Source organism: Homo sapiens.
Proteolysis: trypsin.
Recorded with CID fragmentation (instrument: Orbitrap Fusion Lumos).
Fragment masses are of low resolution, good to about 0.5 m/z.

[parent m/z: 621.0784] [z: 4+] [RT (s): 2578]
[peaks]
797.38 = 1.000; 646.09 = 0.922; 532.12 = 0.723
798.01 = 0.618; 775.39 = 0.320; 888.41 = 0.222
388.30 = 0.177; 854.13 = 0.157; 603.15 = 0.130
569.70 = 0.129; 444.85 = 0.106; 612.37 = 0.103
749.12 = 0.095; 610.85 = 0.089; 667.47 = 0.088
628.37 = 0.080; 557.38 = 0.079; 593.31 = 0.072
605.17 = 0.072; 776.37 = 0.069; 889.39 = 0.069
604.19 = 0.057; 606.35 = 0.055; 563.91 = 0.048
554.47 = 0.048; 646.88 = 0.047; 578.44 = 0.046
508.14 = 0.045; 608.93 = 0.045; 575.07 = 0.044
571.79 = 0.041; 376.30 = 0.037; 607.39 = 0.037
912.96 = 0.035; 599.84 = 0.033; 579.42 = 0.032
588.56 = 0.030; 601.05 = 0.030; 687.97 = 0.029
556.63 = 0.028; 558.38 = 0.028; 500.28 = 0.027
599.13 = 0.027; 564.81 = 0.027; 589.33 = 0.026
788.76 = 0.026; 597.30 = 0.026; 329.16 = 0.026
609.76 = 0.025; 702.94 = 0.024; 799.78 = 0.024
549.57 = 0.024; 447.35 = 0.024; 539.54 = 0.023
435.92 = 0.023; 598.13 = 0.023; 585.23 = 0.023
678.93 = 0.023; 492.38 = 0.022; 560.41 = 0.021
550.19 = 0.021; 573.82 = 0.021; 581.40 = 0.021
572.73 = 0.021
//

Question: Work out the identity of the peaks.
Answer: 610.85 is y10²⁺ | 667.47 is y11²⁺ | 749.12 is y12²⁺ | 797.38 is y13²⁺ | 532.12 is y13³⁺ | 854.13 is y14²⁺ | 569.70 is y14³⁺ | 329.16 is b1 | 557.38 is b3 | 628.37 is b4 | 775.39 is b5 | 388.30 is b5²⁺ | 888.41 is b6 | 444.85 is b6²⁺ | 593.31 is y5-NH3 | 558.38 is b3 isotope | 776.37 is b5 isotope | 889.39 is b6 isotope

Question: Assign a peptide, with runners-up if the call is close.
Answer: [+229.1629]-VLDAM[+15.9949]LPYLINYYGNPHSR
Estimated confidence: almost certain